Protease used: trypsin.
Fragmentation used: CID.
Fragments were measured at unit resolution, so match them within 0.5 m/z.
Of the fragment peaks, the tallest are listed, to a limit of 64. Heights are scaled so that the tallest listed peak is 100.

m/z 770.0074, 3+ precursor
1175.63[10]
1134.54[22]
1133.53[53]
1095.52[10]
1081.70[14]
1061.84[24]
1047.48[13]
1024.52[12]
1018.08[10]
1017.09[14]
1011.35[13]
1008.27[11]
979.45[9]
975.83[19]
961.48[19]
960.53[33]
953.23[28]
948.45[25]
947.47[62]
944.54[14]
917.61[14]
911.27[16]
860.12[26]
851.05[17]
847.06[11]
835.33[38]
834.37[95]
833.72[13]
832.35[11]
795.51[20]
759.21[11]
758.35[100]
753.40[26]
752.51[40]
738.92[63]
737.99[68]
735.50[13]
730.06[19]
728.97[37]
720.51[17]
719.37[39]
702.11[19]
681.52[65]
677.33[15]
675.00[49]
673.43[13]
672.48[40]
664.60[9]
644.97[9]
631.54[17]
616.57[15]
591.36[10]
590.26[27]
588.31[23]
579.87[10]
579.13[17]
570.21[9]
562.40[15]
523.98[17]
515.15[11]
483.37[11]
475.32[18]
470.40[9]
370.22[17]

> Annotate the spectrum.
[(475.32, "y4"), (588.31, "b11^2 or a6"), (590.26, "y5"), (591.36, "y5 13C"), (631.54, "y11^2"), (672.48, "b13-H2O^2"), (675.00, "y12^2"), (681.52, "b13^2"), (719.37, "y6"), (720.51, "y6 13C"), (728.97, "b14-H2O^2"), (737.99, "b14^2"), (795.51, "b15^2"), (832.35, "b8"), (834.37, "y7"), (835.33, "y7 13C"), (847.06, "y15^2"), (851.05, "b16-H2O^2"), (860.12, "b16^2"), (911.27, "y16^2"), (917.61, "b17^2"), (947.47, "y8"), (948.45, "y8 13C"), (953.23, "b18^2"), (960.53, "b9"), (961.48, "b9 13C"), (1017.09, "b19^2"), (1047.48, "b10"), (1061.84, "y19^2"), (1081.70, "b20^2"), (1133.53, "y10"), (1134.54, "y10 13C"), (1175.63, "b11")]

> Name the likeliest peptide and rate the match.
ADTAEKESQSQGELDEDAQEK, high

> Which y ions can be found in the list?
y4, y5, y6, y7, y8, y10, y11, y12, y15, y16 and y19.

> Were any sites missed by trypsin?
Missed cleavages: 1; C-terminal to K6.